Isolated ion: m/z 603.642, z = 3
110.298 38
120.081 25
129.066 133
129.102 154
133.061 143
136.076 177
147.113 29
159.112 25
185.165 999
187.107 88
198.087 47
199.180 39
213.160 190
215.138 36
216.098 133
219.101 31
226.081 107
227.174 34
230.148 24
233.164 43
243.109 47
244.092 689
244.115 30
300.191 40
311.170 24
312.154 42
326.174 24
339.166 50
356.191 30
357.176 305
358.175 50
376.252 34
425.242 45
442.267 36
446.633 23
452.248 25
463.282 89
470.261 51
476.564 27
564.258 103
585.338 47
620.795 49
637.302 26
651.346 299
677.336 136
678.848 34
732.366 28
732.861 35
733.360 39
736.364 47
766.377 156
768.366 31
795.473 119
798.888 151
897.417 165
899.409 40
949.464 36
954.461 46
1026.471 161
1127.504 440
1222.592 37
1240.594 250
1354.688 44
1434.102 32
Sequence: VIN[+0.9840]QILTEMDGMSTKK
Confidence: weak
Other candidates: VINQ[+0.9840]ILTEMDGMSTKK, weak
The fragments leave the site open.
Protein: Transitional endoplasmic reticulum ATPase (VCP, P55072)
Organism: Homo sapiens
Precursor neutral mass: 1807.904 Da
Peak assignments, assuming the first: y_1 at 147.113 | y_3 at 376.252 | y_4 at 463.282 | y_6 at 651.346 | y_6²⁺ at 326.174 | y_7 at 766.377 | y_8 at 897.417 | y_9 at 1026.471 | y_10 at 1127.504 | y_10²⁺ at 564.258 | y_11 at 1240.594 | y_11²⁺ at 620.795 | y_12²⁺ at 677.336 | y_14²⁺ at 798.888 | b_2 at 213.160 | y_1-H2O at 129.102 | y_11-H2O at 1222.592 | y_13-H2O²⁺ at 732.366 | y_13-NH3²⁺ at 732.861 | a_2 at 185.165 | a_3 at 300.191 | int. IL-CO at 199.180 | int. LT at 215.138 | int. N[+0.9840]Q-CO at 216.098 | int. IL at 227.174 | int. TK at 230.148 | int. N[+0.9840]Q at 244.092 | int. IN[+0.9840]Q at 357.176 | int. IN[+0.9840]QI at 470.261 | y_13-NH3²⁺+i at 733.360

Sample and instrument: The sample was sourced from Homo sapiens. Protein cleavage by trypsin. Dissociation method: HCD.